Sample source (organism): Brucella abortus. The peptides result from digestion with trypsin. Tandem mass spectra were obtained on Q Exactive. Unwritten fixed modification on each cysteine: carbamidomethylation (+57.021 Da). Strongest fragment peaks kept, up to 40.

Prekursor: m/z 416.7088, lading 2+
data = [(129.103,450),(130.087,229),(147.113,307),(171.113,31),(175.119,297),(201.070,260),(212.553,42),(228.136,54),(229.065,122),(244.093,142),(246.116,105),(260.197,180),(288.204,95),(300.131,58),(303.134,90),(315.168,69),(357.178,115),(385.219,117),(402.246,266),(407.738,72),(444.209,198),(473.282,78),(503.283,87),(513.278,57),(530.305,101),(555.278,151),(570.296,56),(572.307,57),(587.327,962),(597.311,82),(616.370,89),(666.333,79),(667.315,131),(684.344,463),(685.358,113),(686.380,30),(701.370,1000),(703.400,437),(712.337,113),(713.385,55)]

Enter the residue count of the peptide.
Number of residues: 7.

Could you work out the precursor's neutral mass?
Multiplying (m/z − 1.00728) by 2 gives a neutral mass of 831.403 Da.

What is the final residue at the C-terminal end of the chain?
Arginine, symbol R.

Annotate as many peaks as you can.
ion	m/z
y1	175.119
y2	288.204
y3	402.246
y4	530.305
y5	587.327
y6	701.370
y3-NH3	385.219
y4-NH3	513.278
y5-NH3	570.296
y6-NH3	684.344
b2-NH3	229.065
int(NI)	228.136
int(NGQ)	300.131

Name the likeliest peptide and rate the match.
#1 MNGQNIR	0.99
Apparently also in the isolation window: KSLNEIK/2 at m/z 416.25, with y1 147.113, y2 260.197, y4 503.283, b5 572.307, y5 616.370, y6 703.400